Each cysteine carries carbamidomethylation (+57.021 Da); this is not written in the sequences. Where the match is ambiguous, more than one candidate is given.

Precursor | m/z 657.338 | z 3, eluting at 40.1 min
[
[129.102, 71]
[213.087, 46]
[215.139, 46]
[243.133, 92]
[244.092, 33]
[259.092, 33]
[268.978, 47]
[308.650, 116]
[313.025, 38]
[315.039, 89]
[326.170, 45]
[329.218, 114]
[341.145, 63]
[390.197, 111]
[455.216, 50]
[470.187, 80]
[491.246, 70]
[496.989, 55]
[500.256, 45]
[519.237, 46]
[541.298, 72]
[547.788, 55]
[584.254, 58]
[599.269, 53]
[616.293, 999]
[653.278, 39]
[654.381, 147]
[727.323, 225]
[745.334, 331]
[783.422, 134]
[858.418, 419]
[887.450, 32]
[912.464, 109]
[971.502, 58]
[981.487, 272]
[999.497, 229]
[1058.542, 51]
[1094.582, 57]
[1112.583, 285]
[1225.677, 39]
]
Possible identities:
- KVTPDIEESLLEPENEK (almost certain)
Modifications: none; Molecular formula: C85H140N20O33; Matched intensity: 92%; Protein: Scaffold attachment factor B2 (SAFB2, Q14151); Location: 199-215; Protein's organism: Homo sapiens; Observed mass: 1968.992 Da
Annotated peaks:
y3: 390.20
y4: 519.24
y5: 616.29
y5²⁺: 308.65
y6: 745.33
y7: 858.42
y8: 971.50
y9: 1058.54
b3: 329.22
b5: 541.30
b6: 654.38
b7: 783.42
b8: 912.46
b9: 999.50
b9²⁺: 500.26
b10: 1112.58
y1-H2O: 129.10
y5-NH3: 599.27
y6-H2O: 727.32
b9-H2O: 981.49
b9-H2O²⁺: 491.25
b10-H2O²⁺: 547.79
internal PD: 213.09
internal IE-CO: 215.14
internal IE: 243.13
internal EN: 244.09
internal EE: 259.09
internal PDI: 326.17
internal PEN: 341.15
internal PDIE: 455.22
internal EPEN: 470.19
internal PDIEE: 584.25

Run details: Sample source (organism): Homo sapiens. Peptide fragmentation: HCD.